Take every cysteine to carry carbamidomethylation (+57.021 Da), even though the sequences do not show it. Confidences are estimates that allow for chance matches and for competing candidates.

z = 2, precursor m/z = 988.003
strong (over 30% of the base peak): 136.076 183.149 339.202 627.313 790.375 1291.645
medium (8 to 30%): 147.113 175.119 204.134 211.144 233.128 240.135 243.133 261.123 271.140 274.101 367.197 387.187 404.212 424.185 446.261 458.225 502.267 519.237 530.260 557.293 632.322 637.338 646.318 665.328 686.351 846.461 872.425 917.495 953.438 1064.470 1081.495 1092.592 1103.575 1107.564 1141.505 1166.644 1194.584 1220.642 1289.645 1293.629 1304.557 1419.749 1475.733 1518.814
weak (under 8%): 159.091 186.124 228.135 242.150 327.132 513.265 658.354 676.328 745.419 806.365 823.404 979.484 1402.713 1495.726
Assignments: 147.113 = y1, 159.091 = imm W, 186.124 = y2-H2O, 204.134 = y2, 240.135 = b2-H2O, 387.187 = b3, 404.212 = y4, 519.237 = y5, 632.322 = y6, 658.354 = a5, 686.351 = b5, 745.419 = y7, 846.461 = y8, 872.425 = b6, 917.495 = y9, 979.484 = prec-NH3 2+, 1103.575 = y10, 1289.645 = y11, 1475.733 = y12
Likeliest peptide: KEELWWWATLLDAEGK
Probability: 99%
Alternative assignments: none in contention
PTMs: none
Chemical formula: C94H135N21O26
Bonds covered: 12 of 15
Observed mass: 1973.991 Da
Residues the ladder does not order: K1-E3, A13-E14
Looks chimeric with: VGNIEYFGM(+15.99)GGYYGFPLQYYPYYGK (3+), giving 271.140 = b3, 367.197 = y3, 513.265 = b5, 530.260 = y4, 627.313 = y5, 676.328 = b6, 790.375 = y6, 823.404 = b7, 953.438 = y7, 1081.495 = y8, 1141.505 = b11, 1194.584 = y9, 1304.557 = b12, 1495.726 = y12

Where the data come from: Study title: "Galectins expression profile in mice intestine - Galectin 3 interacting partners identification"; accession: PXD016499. The origin of the sample is Mus musculus. Recorded for this sample: strain: C57BL/6; material: jejunum enterocytes. Digestion enzyme: trypsin. Fragmentation was carried out by HCD.